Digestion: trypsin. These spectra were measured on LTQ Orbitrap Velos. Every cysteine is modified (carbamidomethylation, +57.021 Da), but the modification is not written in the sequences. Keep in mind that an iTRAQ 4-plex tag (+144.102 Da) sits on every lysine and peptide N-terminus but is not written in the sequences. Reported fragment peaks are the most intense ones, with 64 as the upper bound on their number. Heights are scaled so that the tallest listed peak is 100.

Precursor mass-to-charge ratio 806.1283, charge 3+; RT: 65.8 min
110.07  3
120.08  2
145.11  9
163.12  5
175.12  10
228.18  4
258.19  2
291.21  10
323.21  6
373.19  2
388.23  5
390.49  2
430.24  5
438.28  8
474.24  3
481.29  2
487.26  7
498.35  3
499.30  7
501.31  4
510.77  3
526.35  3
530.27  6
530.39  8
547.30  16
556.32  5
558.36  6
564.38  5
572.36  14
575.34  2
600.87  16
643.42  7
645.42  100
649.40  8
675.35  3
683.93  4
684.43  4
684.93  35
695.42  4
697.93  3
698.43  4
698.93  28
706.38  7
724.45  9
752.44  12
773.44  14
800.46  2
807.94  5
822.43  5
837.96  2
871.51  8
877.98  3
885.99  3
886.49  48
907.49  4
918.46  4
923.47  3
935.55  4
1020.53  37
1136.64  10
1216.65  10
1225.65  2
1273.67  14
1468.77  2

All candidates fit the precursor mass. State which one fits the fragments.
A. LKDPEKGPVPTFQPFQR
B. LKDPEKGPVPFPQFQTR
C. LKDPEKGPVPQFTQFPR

A (LKDPEKGPVPTFQPFQR).

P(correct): 0.99
Assigned peaks:
175.12,y1 +R
547.30,y4 +PFQ
675.35,y5 +Q
822.43,y6 +F
923.47,y7 +T
1020.53,y8 +P
510.77,y8^2
1216.65,y10 +PV
1273.67,y11 +G
773.44,y12^2 +K
837.96,y13^2 +E
886.49,y14^2 +P
258.19,b1 +L
530.39,b2 +K
645.42,b3 +D
323.21,b3^2
871.51,b5 +PE
572.36,b6^2 +K
600.87,b7^2 +G
649.40,b8^2 +P
698.93,b9^2 +V
935.55,b13^2
530.27,y4-NH3
877.98,y14-NH3^2
800.46,p-NH3^3
373.19,internal FQP
388.23,internal KD
474.24,internal PTFQ
481.29,internal PEK-H2O
499.30,internal PEK
526.35,internal KGPV
556.32,internal PEKG
752.44,internal PEKGPV
120.08,F immonium
145.11,cleaved tag